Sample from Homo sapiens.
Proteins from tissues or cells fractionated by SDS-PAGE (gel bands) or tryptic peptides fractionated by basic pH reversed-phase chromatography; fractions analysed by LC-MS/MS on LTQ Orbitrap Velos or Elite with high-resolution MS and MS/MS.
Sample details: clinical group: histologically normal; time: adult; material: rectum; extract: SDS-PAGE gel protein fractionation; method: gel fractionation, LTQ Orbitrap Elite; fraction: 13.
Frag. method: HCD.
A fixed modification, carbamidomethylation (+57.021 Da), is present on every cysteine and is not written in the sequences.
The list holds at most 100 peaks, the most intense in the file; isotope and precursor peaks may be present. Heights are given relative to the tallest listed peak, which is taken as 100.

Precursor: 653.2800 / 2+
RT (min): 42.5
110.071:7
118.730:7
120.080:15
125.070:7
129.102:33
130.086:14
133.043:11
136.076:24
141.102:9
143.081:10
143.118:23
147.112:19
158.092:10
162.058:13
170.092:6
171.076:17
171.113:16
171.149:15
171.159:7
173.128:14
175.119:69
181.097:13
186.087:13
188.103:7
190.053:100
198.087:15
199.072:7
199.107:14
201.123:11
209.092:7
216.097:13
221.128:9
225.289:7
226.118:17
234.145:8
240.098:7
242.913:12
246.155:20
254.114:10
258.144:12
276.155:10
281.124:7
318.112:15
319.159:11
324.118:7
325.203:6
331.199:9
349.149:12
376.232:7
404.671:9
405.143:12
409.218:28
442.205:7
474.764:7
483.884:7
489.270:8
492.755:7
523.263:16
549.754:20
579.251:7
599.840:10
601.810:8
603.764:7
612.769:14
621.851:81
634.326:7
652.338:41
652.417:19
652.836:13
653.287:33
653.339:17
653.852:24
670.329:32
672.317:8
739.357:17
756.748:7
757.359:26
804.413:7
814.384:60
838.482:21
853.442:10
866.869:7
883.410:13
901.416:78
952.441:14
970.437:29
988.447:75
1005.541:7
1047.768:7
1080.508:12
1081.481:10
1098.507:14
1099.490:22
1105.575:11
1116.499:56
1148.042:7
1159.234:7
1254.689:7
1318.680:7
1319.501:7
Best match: [Acetyl]-M[Oxidation]QSSGSFNYAR [near certain, 99%]
Chemical formula: C54H80N16O20S
Calculated monoisotopic mass: 1304.5456 Da
Error: -0.1 ppm
Share of listed intensity explained: 46%
Marked peaks: b1 190.053; y8 901.416; y9 988.447; y1 175.119; y7 814.384; y10 1116.499; y5 670.329; y9-H2O 970.437; y3 409.218; y6 757.359; imm(Y) 136.076; y10-H2O++ 549.754; y2 246.155; y6-H2O 739.357; y4 523.263; int(QS-H2O) 198.087; b2 318.112; imm(F) 120.080; y8-H2O 883.410; int(QS) 216.097; a1 162.058; int(SFN) 349.149; b3 405.143; y1-NH3 158.092; b2-CH4SO 254.114; int(QS-CO) 188.103; y8-H2O++ 442.205